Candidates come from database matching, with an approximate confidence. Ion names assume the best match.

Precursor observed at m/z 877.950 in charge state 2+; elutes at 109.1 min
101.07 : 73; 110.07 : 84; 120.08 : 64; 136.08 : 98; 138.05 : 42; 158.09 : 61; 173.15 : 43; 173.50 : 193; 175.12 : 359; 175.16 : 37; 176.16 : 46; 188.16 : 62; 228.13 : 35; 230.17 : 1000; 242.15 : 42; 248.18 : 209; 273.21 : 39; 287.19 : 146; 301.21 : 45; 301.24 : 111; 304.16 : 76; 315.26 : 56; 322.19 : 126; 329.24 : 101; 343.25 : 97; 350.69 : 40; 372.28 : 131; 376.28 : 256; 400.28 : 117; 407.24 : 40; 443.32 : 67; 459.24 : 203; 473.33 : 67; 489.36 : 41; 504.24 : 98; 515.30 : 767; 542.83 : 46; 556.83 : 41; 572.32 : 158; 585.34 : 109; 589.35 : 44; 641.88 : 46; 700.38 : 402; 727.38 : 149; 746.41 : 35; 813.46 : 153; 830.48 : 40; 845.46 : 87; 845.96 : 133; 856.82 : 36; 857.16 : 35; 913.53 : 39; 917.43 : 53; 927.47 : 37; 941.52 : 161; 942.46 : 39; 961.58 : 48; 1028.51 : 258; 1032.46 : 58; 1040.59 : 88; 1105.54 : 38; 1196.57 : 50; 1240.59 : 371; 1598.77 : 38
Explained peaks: 175.12 = y(1) +R, 927.47 = y(7), 1028.51 = y(8) +T, 1240.59 = y(10) +PD, 287.19 = b(1) +[+229.1629]-G, 400.28 = b(2) +L, 515.30 = b(3) +D, 727.38 = b(5) +PD, 1105.54 = b(8) +TNY, 158.09 = y(1)-NH3, 372.28 = a(2), 101.07 = immonium Q, 120.08 = immonium F, 136.08 = immonium Y, 230.17 = cleaved tag
Possible sequences:
#1 [+229.1629]-GLDPDTNYQFTVR (confidence 0.99)
Mods: a TMT 6/10/11-plex tag on the N-terminus; Molecular formula: C75[13C]4H120N19[15N]O25; Calculated mass: 1753.8838 Da; Matched intensity: 47%; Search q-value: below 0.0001; Observed mass: 1753.885 Da; Residues whose order the peaks leave open: P4-D5, N7-Y8, Q9-V12

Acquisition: The analysed material came from Sus scrofa domesticus. Sample conditions: strain: Large White; material: myocardial tissue. Digestion was done with trypsin. The instrument in this experiment was Orbitrap Fusion; ions were fragmented by HCD.